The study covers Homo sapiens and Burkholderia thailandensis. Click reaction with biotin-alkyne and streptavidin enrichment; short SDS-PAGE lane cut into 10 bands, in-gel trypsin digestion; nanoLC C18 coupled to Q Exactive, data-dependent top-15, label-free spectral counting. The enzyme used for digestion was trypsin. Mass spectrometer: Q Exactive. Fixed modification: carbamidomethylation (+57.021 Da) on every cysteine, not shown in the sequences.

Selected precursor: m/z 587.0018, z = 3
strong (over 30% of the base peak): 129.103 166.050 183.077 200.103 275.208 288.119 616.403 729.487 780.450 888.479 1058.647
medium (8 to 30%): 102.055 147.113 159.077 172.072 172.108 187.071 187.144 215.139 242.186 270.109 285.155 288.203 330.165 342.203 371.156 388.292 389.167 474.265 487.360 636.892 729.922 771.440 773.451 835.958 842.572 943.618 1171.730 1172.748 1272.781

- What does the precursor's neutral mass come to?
  1757.984 Da, calculated as (m/z − 1.00728) × 3.

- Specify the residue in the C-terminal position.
  K = lysine.

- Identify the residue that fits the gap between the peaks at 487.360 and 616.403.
  With a residue mass of 129.043, glutamate (E) matches the gap of 129.043.

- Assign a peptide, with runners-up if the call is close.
  AQTGETLDTLLEVIKK (confidence 99%)

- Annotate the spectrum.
  E immonium at 102.055, y1-H2O at 129.103, y1 at 147.113, int(TG) at 159.077, a2 at 172.108, b2-NH3 at 183.077, int(GE) at 187.071, int(TL-CO) at 187.144, b2 at 200.103, int(TL) at 215.139, int(IK) at 242.186, int(TGE-H2O) at 270.109, y2 at 275.208, int(TGE) at 288.119, int(TLD) at 330.165, int(LEV) at 342.203, y3 at 388.292, int(TGET) at 389.167, y4 at 487.360, y5 at 616.403, y11^2 at 636.892, y6 at 729.487, y13^2 at 729.922, y14-H2O^2 at 771.440, y14^2 at 780.450, y15-NH3^2 at 835.958, y7 at 842.572, y8 at 943.618, y9 at 1058.647, y10 at 1171.730, y11 at 1272.781

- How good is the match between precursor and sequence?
  The calculated m/z is 586.9998, so the error is +3.5 ppm.

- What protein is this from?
  Bacterial DNA-binding family protein (C7S16_3582, A0AAW9D5C1, Burkholderia thailandensis), residues 19 to 34.